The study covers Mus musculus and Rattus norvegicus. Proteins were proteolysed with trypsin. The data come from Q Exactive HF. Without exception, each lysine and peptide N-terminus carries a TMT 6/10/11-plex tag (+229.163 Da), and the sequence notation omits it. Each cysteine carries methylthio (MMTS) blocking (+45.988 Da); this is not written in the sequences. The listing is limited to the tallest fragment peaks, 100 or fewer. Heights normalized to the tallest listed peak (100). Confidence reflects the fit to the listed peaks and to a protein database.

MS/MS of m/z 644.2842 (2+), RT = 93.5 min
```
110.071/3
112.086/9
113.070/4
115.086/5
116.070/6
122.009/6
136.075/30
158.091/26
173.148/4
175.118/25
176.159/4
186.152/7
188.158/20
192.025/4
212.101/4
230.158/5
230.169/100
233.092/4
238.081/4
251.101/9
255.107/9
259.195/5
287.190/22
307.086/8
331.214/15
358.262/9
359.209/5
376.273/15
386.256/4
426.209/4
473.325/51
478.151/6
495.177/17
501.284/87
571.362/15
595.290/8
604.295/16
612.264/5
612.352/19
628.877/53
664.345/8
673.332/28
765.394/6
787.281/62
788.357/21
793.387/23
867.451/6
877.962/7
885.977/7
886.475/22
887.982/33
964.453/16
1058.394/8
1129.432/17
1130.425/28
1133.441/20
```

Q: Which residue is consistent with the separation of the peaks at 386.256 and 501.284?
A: The gap is 115.028, which matches aspartate (D), residue mass 115.027.

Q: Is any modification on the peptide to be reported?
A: Modifications to report: none.

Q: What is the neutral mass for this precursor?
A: With 1.00728 as the proton mass, (m/z − 1.00728) × 2 = 1286.554 Da.

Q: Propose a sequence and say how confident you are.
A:
#1 GVDYEGGGCR | very strong, 99%

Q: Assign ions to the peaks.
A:
ion	m/z
y1	175.118
y5	495.177
y7	787.281
b1	287.190
b2	386.256
b3	501.284
b4	664.345
b5	793.387
b8	964.453
y1-NH3	158.091
y2-NH3	307.086
y5-NH3	478.151
a1	259.195
a2	358.262
a5	765.394
imm(R-NH3)	112.086
imm(Y)	136.075
tag ion	230.169

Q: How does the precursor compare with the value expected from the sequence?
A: The error is -3.7 ppm relative to the theoretical m/z of 644.2866.